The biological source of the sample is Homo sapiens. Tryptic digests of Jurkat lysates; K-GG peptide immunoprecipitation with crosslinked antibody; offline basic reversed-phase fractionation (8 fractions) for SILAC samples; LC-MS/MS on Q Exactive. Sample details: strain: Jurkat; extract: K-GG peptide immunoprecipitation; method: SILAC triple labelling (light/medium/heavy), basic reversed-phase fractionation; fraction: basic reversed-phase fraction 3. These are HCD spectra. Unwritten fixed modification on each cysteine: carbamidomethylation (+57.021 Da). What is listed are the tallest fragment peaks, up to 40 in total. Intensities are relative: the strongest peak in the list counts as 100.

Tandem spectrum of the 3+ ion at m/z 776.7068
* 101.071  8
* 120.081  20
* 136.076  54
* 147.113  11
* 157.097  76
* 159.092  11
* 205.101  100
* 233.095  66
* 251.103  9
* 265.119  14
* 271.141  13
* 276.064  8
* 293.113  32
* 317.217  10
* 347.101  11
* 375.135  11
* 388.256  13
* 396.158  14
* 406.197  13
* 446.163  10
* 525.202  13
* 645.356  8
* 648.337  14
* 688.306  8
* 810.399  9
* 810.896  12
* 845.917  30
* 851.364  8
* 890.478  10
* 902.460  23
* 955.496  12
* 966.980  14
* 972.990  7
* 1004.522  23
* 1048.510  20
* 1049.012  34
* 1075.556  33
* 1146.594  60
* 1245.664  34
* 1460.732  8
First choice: TMYELACDVVAAN[Deamidated]KMEAGIKL
Probability: 90%
Other candidates: none in contention
Modified residues: deamidation on N13; Mass error: -9.7 ppm; Intensity explained: 54%; From protein: Protein arginine N-methyltransferase 9 (PRMT9, Q6P2P2)
Assignments: [(136.076, "imm. Y"), (205.101, "a2"), (233.095, "b2"), (396.158, "b3"), (446.163, "int(ACDV)"), (810.399, "y15^2"), (810.896, "y15^2 isotope"), (845.917, "y16^2"), (902.460, "y17^2"), (966.980, "y18^2"), (1048.510, "y19^2"), (1049.012, "y19^2 isotope"), (1146.594, "y11"), (1245.664, "y12")]